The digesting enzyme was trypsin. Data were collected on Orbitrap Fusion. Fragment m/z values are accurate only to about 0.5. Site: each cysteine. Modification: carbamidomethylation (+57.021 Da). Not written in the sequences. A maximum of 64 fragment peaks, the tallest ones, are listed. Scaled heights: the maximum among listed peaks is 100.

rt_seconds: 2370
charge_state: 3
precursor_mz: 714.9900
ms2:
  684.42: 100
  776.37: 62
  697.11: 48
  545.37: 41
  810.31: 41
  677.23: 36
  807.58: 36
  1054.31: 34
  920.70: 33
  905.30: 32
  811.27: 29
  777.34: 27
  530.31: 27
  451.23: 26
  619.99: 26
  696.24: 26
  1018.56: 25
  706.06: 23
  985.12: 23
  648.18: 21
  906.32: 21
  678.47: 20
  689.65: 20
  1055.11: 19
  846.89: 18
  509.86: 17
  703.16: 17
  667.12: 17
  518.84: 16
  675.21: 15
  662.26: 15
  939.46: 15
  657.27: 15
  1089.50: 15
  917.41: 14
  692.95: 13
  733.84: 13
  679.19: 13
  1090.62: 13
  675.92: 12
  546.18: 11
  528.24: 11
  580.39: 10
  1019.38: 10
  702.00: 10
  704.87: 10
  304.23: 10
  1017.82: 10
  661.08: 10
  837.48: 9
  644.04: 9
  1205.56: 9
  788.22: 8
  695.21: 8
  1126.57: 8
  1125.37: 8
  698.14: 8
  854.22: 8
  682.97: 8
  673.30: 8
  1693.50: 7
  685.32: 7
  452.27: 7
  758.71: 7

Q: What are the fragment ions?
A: 304.23 y2 +ER, 451.23 y3 +F, 580.39 y4 +E, 695.21 y5 +D, 810.31 y6 +D, 939.46 y7 +E, 1054.31 y8 +D, 1125.37 y9 +A, 619.99 y10^2 +L, 684.42 y11^2 +E, 733.84 y12^2 +V, 807.58 y13^2 +F, 530.31 b5, 677.23 b6 +F, 776.37 b7 +V, 905.30 b8 +E, 1018.56 b9 +L, 509.86 b9^2, 1089.50 b10 +A, 545.37 b10^2, 667.12 b12^2 +DE, 846.89 b15^2 +DDE, 985.12 b17^2 +FE, 675.21 y11-H2O^2, 920.70 y15^2 or b16^2, 452.27 y3 M+1, 777.34 b7 M+1, 906.32 b8 M+1, 1019.38 b9 M+1, 1090.62 b10 M+1

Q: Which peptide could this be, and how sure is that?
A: MGDILFVELADEDDEFER (high)

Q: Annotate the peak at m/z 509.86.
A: m/z 509.86 is b9^2: the first 9 residues (MGDILFVEL), charge 2+.

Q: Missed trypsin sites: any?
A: None were missed.

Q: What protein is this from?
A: Glycine cleavage system H protein (gcvH_1, A0A6N2YTD8), residues 36 to 53; number of other genes with the same peptide: 1.

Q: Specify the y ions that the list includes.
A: y2, y3, y4, y5, y6, y7, y8, y9, y10, y11, y12 and y13.